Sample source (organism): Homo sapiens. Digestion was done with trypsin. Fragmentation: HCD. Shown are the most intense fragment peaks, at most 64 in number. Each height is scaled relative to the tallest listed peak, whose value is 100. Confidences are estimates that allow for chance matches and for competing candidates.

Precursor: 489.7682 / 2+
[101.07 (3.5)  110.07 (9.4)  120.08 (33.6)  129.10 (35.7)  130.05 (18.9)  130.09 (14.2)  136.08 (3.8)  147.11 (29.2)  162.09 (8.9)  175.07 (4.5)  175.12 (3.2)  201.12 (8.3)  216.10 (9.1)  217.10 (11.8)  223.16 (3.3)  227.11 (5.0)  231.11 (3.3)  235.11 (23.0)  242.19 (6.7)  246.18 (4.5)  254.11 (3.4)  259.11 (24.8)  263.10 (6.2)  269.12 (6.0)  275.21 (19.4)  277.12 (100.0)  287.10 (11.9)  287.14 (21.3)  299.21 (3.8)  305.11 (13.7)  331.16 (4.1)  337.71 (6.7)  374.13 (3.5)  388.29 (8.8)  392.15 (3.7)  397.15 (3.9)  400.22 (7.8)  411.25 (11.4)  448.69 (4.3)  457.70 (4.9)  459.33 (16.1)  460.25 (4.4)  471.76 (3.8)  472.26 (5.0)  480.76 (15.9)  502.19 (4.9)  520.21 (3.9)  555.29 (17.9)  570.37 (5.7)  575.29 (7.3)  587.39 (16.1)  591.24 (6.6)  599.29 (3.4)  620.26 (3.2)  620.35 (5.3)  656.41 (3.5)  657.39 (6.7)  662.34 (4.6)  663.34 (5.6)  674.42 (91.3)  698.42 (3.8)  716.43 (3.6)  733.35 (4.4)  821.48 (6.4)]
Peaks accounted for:
- y1, 147.11
- y2, 275.21
- y3, 388.29
- y4, 459.33
- y5, 587.39
- y6, 674.42
- y6^2, 337.71
- y7, 821.48
- y7^2, 411.25
- b2, 305.11
- b3, 392.15
- b4, 520.21
- b5, 591.24
- y1-H2O, 129.10
- y1-NH3, 130.09
- y5-NH3, 570.37
- y6-H2O, 656.41
- y6-NH3, 657.39
- b2-H2O, 287.10
- b3-H2O, 374.13
- b4-H2O, 502.19
- a1, 130.05
- a2, 277.12
- p-H2O^2, 480.76
- internal-SQ, 216.10
- internal-FS-H2O, 217.10
- internal-FS, 235.11
- internal-LK, 242.19
- internal-SQA, 287.14
- internal-SQAL, 400.22
- Imm-Q, 101.07
- Imm-F, 120.08
Potential peptides:
- [Acetyl]-DFSQALKK (99%)
Mods: acetylation on the N-terminus
Precursor mass error: +3.7 ppm
Cleavages seen: 7 of 7
Measured neutral mass: 977.522 Da
Residues whose order the peaks leave open: none